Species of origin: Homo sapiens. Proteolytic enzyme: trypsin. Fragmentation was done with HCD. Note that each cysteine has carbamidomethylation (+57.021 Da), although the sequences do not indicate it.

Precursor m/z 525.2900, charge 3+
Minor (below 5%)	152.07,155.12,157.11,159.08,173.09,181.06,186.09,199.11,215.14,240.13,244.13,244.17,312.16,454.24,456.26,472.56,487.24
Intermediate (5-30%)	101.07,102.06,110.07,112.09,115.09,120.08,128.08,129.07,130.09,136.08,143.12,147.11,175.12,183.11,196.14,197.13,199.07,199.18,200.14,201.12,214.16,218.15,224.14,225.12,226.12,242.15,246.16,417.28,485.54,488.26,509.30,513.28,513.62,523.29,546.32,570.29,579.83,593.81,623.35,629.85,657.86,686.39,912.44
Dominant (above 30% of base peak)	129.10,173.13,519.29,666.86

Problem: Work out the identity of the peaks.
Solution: 129.10 -> y1-H2O, 519.29 -> precursor-H2O+++, 666.86 -> y12++, 147.11 -> y1, 201.12 -> y2-NH3, 101.07 -> a1, 102.06 -> immonium E, 214.16 -> a2, 130.09 -> y1-NH3, 200.14 -> y2-H2O, 218.15 -> y2, 623.35 -> y11++, 225.12 -> b2-NH3, 912.44 -> b8-NH3, 657.86 -> y12-H2O++, 579.83 -> y10++, 546.32 -> y5, 570.29 -> b10-H2O++, 417.28 -> y4, 224.14 -> b2-H2O, 112.09 -> immonium R-NH3, 523.29 -> y9++, 242.15 -> b2, 312.16 -> b3-NH3

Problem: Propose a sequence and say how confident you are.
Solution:
- QISSLRDEVEAKAK (confidence 99%)

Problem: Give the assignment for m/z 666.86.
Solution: Identity of m/z 666.86: y12++ - the last 12 residues (SSLRDEVEAKAK), charge 2+.

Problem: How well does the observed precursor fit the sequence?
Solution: The calculated value is m/z 525.2897, and the resulting error is +0.7 ppm.

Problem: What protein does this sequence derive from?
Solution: Kinesin-1 heavy chain (KIF5B, P33176), residues 715 to 728.

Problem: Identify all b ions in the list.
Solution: b2.